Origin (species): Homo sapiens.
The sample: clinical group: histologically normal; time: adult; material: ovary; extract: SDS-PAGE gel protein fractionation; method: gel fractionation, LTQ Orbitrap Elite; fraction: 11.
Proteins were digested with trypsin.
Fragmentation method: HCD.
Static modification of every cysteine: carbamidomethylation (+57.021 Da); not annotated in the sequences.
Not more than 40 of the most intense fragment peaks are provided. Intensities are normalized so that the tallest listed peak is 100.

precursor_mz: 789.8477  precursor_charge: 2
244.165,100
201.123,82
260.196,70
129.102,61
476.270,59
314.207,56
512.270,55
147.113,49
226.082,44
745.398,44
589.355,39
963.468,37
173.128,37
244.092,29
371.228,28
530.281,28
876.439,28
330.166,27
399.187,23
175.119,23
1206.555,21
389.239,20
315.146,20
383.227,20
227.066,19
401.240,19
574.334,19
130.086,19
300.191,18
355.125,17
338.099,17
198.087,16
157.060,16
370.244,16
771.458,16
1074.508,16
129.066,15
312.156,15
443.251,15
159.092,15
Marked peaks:
147.11 → y(1) +K
260.20 → y(2) +I
574.33 → y(4) +WQ
745.40 → y(6) +GN
876.44 → y(7) +M
963.47 → y(8) +S
1206.56 → y(10) +DQ
244.09 → b(2) +[Acetyl]-SN
129.10 → y(1)-H2O
130.09 → y(1)-NH3
370.24 → y(3)-H2O
371.23 → y(3)-NH3
1074.51 → y(9)-NH3
226.08 → b(2)-H2O
227.07 → b(2)-NH3
355.13 → b(3)-H2O
159.09 → immonium W
Peptide candidates:
* [Acetyl]-SNEDQSMGNWQIK (99%)
Calculated monoisotopic mass: 1577.6780 Da
Precursor mass error: +1.8 ppm
Explained intensity: 42%
Bonds covered: 8 of 12
Precursor neutral mass: 1577.681 Da
Residues the ladder does not order: S1-N2, D4-Q5, G8-N9, W10-Q11